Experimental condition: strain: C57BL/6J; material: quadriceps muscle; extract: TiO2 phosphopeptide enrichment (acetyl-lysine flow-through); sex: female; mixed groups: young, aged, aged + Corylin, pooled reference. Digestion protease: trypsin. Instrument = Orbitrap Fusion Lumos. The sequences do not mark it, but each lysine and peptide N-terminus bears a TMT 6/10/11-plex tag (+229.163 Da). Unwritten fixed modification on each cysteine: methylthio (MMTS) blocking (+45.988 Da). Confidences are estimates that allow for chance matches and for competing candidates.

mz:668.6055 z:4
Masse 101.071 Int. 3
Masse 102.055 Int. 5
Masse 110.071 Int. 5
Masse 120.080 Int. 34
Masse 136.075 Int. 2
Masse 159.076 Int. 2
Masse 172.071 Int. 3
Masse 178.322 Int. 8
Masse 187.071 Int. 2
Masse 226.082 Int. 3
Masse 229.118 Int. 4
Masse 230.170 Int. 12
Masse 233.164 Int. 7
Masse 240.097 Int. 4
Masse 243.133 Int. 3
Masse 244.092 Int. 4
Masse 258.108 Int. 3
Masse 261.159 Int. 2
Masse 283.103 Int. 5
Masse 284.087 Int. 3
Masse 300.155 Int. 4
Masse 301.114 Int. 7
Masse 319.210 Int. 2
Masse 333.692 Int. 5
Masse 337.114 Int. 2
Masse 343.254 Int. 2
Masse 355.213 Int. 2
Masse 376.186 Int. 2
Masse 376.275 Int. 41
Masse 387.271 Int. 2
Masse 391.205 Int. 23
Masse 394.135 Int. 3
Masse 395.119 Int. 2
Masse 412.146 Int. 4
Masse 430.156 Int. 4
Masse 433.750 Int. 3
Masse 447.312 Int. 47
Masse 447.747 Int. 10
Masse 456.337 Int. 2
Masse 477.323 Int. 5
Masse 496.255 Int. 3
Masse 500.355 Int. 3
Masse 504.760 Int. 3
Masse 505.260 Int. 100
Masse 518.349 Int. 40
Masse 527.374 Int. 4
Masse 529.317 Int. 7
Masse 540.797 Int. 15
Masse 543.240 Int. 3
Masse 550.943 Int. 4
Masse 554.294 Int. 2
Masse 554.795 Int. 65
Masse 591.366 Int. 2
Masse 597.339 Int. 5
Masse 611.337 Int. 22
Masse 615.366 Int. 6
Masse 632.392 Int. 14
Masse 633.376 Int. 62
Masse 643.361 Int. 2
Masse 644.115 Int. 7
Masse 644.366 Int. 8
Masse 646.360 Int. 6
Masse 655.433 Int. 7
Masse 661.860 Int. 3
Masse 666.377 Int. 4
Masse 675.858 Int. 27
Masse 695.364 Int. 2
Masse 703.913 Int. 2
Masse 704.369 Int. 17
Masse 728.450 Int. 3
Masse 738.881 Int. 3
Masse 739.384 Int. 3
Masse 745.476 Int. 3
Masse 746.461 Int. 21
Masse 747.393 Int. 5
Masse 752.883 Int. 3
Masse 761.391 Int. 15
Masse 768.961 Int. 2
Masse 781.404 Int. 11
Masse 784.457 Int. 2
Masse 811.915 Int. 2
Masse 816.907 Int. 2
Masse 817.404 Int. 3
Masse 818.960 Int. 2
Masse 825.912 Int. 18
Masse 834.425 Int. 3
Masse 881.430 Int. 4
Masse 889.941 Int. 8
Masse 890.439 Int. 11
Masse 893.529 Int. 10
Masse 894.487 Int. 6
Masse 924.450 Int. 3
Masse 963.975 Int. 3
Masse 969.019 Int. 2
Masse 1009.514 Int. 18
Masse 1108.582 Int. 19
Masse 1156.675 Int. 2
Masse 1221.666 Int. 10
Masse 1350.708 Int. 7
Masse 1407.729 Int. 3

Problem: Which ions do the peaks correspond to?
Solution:
376.275,y1 +K
447.312,y2 +A
343.254,b1 +L
529.317,b3 +GE
666.377,b4 +H
333.692,b4++
781.404,b5 +N(+0.98)
391.205,b5++
894.487,b6 +I
447.747,b6++
496.255,b7-NH3++
695.364,b11-NH3++
816.907,b13-NH3++
283.103,EGN-H2O internal
300.155,LEG internal
301.114,EGN internal
430.156,EGNE internal
101.071,immonium Q
102.055,immonium E
110.071,immonium H
120.080,immonium F
230.170,tag ion
817.404,b13-NH3++ M+1

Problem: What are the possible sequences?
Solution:
1. LGEHN(+0.98)INVLEGNEQFVNSAK | firm, 99%

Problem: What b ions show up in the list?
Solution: b1, b3, b4, b5 and b6.

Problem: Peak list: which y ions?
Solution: y1 and y2.

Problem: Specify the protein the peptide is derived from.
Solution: Trypsin-4 (Try4, Q9R0T7), residues 73 to 92; number of other genes with the same peptide: 1.

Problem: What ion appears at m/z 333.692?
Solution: m/z 333.692, ion b4++, the first 4 residues (LGEH), charge 2+.